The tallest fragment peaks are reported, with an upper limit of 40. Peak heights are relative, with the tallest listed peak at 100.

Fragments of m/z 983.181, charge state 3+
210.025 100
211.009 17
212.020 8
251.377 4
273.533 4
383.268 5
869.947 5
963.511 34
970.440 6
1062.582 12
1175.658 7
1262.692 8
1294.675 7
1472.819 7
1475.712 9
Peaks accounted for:
| m/z | ion |
|---|---|
| 963.511 | y9 |
| 970.440 | b8 |
| 1062.582 | y10 |
| 1175.658 | y11 |
| 1262.692 | y12 |
| 1472.819 | y14 |
| 1475.712 | b12 |
ID: KLYTSDFDKTEFPLSIVPSDSVLFAK [0.60]

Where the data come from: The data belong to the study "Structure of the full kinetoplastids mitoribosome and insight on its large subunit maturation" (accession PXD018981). Species listed for the study: Leishmania tarentolae and Trypanosoma cruzi cruzi. Digestion enzyme: trypsin. The instrument was Q Exactive.